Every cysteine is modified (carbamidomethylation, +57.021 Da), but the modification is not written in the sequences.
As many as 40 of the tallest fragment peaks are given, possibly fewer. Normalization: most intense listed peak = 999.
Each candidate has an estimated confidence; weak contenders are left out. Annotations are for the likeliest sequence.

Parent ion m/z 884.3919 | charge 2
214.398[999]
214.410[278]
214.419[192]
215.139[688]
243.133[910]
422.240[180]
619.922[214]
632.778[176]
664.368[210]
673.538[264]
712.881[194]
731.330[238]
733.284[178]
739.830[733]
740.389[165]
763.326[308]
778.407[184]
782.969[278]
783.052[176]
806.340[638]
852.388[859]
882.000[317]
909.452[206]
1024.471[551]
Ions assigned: y3 +M(ox)KK = 422.240 | y5 +EL = 664.368 | y6 +N = 778.407 | y7 +M = 909.452 | y8 +D = 1024.471 | y12^2 = 763.326 | b2 +LE = 243.133 | y10-17^2 = 632.778 | y12-64^2 = 731.330 | a2 = 215.139 | precursor-64^2 = 852.388
Sequences that fit:
#1 LEEDQEDMNELM(ox)KK: very likely, 90%
Modified residues: oxidation on M12; Theoretical neutral mass: 1766.7703 Da; Mass error: -0.6 ppm; Share of listed intensity explained: 49%; Bond coverage: 6 of 13; Stretches of unproven order: L1-E2, E3-E6, E10-L11, M12-K14

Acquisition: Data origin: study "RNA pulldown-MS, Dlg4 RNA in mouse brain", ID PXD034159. Material from Mus musculus was analysed. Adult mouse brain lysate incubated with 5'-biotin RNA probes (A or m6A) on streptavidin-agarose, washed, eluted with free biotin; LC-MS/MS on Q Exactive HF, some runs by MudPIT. Sample details: material: brain lysate; extract: RNA pulldown eluate (biotin elution). Digestion protease: trypsin. The mass spectrometer used for acquisition was Q Exactive HF.